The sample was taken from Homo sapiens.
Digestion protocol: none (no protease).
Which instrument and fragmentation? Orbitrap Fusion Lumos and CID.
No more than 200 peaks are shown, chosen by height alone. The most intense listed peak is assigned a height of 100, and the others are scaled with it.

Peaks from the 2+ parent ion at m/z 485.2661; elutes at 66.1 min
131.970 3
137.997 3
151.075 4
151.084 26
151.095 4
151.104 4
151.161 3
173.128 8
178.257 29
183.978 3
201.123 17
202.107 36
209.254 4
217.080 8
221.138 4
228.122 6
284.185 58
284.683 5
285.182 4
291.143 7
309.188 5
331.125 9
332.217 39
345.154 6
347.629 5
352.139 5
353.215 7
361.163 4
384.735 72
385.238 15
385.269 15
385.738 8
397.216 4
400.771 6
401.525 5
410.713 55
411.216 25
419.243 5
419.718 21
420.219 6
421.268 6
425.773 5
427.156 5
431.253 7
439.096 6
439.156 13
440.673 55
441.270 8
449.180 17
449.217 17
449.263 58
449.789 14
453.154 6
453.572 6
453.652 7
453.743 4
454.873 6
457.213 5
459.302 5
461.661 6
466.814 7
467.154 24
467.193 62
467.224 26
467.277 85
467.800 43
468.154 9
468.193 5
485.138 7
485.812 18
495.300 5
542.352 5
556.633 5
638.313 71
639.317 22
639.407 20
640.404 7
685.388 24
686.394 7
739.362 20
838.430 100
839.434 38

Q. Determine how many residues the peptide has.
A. 9 residues.

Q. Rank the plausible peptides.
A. SENPPLTVI
Certainty: 0.99

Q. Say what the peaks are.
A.
  217.08 b2
  331.13 b3
  332.22 y3
  542.35 y5
  638.31 b6
  639.32 b6 iso1
  639.41 y6
  739.36 b7
  838.43 b8
  839.43 b8 iso1

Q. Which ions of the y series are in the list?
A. y3, y5 and y6.